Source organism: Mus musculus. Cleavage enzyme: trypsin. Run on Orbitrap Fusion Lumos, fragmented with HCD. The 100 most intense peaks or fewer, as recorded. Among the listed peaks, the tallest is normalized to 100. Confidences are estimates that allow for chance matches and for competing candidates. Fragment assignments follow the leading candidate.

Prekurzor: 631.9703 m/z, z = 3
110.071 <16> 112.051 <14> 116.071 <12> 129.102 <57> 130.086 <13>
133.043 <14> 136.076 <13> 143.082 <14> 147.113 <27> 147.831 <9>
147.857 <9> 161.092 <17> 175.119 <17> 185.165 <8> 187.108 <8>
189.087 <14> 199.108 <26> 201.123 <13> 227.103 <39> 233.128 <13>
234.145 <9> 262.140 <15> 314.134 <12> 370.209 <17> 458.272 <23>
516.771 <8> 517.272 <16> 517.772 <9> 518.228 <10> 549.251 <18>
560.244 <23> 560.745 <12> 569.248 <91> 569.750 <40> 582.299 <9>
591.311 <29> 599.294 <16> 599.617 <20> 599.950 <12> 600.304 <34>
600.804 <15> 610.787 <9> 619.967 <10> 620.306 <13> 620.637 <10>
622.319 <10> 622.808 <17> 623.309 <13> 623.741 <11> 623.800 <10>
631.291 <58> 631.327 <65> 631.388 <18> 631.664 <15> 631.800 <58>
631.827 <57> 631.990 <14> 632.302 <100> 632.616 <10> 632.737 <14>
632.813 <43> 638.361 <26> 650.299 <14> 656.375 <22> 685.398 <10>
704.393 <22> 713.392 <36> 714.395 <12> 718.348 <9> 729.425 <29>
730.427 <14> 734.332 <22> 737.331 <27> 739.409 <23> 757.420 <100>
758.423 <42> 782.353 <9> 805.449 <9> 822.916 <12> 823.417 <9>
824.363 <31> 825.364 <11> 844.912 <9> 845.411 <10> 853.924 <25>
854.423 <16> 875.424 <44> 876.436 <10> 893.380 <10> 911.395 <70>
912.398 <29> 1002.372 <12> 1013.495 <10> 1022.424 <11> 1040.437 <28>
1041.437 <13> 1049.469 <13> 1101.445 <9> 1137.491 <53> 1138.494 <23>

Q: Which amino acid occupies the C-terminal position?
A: It is lysine (K).

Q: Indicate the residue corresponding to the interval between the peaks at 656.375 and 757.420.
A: The residue matching the gap of 101.045 is threonine (T), residue mass 101.048.

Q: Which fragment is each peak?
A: 147.11 y1 +K, 262.14 y2 +D, 549.25 y5 +GTE, 650.30 y6 +T, 737.33 y7 +S, 824.36 y8 +S, 911.40 y9 +S, 1040.44 y10 +E, 1137.49 y11 +P, 569.25 y11^2, 458.27 b4, 656.38 b6 +PT, 757.42 b7 +T, 622.81 b12^2, 129.10 y1-H2O, 130.09 y1-NH3, 893.38 y9-H2O, 1022.42 y10-H2O, 560.24 y11-H2O^2, 638.36 b6-H2O, 739.41 b7-H2O, 370.21 b7-H2O^2, 729.43 a7, 161.09 int ST-CO, 189.09 int ST, 199.11 int TP, 227.10 int PE, 314.13 int PES, 560.75 y11-H2O^2 iso1, 569.75 y11^2 iso1, 623.31 b12^2 iso1, 730.43 a7 iso1, 758.42 b7 iso1, 825.36 y8 iso1, 912.40 y9 iso1, 1041.44 y10 iso1, 1138.49 y11 iso1

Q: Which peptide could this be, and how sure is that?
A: SRLTPTTPESSSTGTEDK
Match confidence: 0.99
Not ruled out: none

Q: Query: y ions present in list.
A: y1, y2, y5, y6, y7, y8, y9, y10 and y11.

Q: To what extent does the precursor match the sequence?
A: The computed m/z is 631.9727; the error is therefore -3.8 ppm.

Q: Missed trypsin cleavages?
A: The missed-cleavage count is 1, with no cut after R2.

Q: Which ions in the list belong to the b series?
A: b4, b6, b7 and b12.